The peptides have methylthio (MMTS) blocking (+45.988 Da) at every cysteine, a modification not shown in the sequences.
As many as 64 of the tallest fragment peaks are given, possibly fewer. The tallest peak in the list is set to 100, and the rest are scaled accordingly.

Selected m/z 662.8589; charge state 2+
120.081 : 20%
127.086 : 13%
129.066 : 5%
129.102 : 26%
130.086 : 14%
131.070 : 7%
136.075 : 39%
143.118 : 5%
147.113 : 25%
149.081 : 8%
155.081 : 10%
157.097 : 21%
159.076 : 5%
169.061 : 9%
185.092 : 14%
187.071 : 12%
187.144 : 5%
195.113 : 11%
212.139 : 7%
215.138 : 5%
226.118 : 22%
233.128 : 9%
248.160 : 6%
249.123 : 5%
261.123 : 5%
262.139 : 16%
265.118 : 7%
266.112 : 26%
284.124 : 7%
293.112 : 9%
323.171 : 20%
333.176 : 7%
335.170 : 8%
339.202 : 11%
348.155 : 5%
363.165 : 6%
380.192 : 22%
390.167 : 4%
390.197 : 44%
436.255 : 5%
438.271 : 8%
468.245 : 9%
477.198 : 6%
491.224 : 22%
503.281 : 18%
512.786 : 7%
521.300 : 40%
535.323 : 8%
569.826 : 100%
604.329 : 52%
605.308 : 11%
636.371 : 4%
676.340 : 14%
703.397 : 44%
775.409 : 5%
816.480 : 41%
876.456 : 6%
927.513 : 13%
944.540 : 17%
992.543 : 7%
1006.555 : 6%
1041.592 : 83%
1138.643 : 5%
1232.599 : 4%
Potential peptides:
* EGPPQLVTIGADK (very high)
Monoisotopic mass: 1323.7034 Da
Bonds covered: 11 of 12
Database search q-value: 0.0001
Source protein: Uncharacterized protein (AXG93_4324s1290, A0A176W1P3)
Peak labels: {"y(1)": 147.113, "y(2)": 262.139, "y(3)": 333.176, "y(4)": 390.197, "y(5)": 503.281, "y(6)": 604.329, "y(7)": 703.397, "y(8)": 816.480, "y(9)": 944.540, "y(10)": 1041.592, "y(10)^2+": 521.300, "y(11)": 1138.643, "y(11)^2+": 569.826, "b(2)": 187.071, "b(3)": 284.124, "b(10)": 992.543, "y(1)-H2O": 129.102, "y(1)-NH3": 130.086, "y(9)-NH3": 927.513, "y(10)-NH3^2+": 512.786, "b(2)-H2O": 169.061, "b(3)-H2O": 266.112, "b(4)-H2O": 363.165, "b(5)-H2O": 491.224, "a(2)": 159.076, "GP-CO internal": 127.086, "GA internal": 129.066, "GP internal": 155.081, "TI-CO internal": 187.144, "PP internal": 195.113, "TI internal": 215.138, "PQ internal": 226.118, "PPQ internal": 323.171, "PQL internal": 339.202, "GPPQ internal": 380.192, "PPQL internal": 436.255, "PQLV internal": 438.271, "PPQLV internal": 535.323, "PPQLVT internal": 636.371}

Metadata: The sample is from Marchantia polymorpha. For digestion, trypsin was used. Fragmentation was carried out by HCD, with Orbitrap Exploris 480 as the instrument.